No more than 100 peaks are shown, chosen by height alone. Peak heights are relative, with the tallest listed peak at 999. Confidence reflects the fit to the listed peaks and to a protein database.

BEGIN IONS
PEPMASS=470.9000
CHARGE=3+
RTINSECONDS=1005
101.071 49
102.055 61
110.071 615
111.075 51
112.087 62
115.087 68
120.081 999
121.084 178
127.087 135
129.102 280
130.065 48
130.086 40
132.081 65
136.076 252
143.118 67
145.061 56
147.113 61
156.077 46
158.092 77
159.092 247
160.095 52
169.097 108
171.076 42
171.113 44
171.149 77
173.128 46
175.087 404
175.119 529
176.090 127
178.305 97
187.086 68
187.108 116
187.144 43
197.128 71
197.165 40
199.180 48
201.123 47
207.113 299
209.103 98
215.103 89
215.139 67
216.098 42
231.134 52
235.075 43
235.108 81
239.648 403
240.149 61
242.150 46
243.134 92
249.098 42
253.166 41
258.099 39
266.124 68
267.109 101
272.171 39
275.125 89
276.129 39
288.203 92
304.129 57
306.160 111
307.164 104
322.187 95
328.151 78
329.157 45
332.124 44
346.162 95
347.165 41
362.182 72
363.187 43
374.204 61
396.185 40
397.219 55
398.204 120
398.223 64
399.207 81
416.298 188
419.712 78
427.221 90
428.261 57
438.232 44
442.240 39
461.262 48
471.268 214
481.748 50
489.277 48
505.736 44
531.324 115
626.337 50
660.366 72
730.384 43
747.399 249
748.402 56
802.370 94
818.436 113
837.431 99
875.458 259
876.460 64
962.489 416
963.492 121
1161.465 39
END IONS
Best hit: VDSFSGASEDKLR
How sure: firm, 99%
Modifications: none; Precursor error: -0.4 ppm; Share of listed intensity explained: 36%; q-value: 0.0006; Protein match: Thioredoxin (O3P69_016429, L7XAL0); Protein positions: 86-98; Neutral mass: 1409.678 Da; Order not shown by the fragments: V1-D2, S3-F4
Ion assignments: 102.055 [imm. E], 112.087 [imm. R-NH3], 120.081 [imm. F], 121.084 [imm. F iso1], 158.092 [y(1)-NH3], 175.119 [y(1)], 187.108 [a(2)], 215.103 [b(2)], 216.098 [internal-SGA], 288.203 [y(2)], 374.204 [y(6)²⁺], 416.298 [y(3)], 438.232 [y(8)²⁺], 481.748 [y(9)²⁺], 531.324 [y(4)], 660.366 [y(5)], 747.399 [y(6)], 748.402 [y(6) iso1], 818.436 [y(7)], 875.458 [y(8)], 876.460 [y(8) iso1], 962.489 [y(9)], 963.492 [y(9) iso1]

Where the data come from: The sample analysed here came from Scylla paramamosain. Protein cleavage by trypsin. The peptide ions were fragmented by HCD; the mass spectrometer was Orbitrap Fusion Lumos.